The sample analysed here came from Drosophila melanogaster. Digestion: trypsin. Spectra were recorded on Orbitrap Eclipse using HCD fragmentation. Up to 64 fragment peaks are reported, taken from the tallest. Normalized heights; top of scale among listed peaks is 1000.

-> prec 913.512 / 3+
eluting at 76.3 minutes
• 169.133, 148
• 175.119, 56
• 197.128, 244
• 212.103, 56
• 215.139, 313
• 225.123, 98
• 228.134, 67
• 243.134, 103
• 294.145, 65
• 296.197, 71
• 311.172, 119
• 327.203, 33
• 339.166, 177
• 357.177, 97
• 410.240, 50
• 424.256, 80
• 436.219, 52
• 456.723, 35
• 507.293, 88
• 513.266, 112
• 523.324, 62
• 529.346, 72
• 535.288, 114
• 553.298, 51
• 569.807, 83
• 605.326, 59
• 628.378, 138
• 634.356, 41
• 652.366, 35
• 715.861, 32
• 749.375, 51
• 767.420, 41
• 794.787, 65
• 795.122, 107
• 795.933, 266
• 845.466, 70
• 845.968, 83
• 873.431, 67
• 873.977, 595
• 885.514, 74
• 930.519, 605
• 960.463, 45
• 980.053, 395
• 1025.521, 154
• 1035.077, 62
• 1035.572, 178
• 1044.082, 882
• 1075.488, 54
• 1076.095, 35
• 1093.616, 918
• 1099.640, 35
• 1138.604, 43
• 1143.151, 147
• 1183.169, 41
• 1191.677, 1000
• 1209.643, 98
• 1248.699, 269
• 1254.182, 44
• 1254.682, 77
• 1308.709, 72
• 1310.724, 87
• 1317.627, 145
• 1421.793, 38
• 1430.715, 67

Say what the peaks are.
- y1, 175.119
- y4, 529.346
- y8, 885.514
- y10, 1099.640
- y11(2+), 628.378
- y13(2+), 767.420
- y14(2+), 795.933
- y15(2+), 845.466
- y16(2+), 873.977
- y17(2+), 930.519
- y18(2+), 980.053
- y19(2+), 1044.082
- y20(2+), 1093.616
- y21(2+), 1143.151
- y22(2+), 1191.677
- y22(3+), 794.787
- y23(2+), 1248.699
- b2, 243.134
- b3, 357.177
- b5, 553.298
- b6, 652.366
- y19-18(2+), 1035.077
- y19-17(2+), 1035.572
- y22-17(2+), 1183.169
- b2-18, 225.123
- b3-18, 339.166
- b4-18, 436.219
- b5-18, 535.288
- b6-18, 634.356
- a2, 215.139
- int PV-28, 169.133
- int PV, 197.128
- int NP, 212.103
- int IN, 228.134
- int PVV, 296.197
- int NPV, 311.172
- int VVQ, 327.203
- int NPVV, 410.240
- int INPV, 424.256
- int PVVQV, 523.324
- y22(3+)+i, 795.122
- y15(2+)+i, 845.968

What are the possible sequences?
EINPVVQVLGVGYDRTLGGLEIQLR
Match confidence: 99%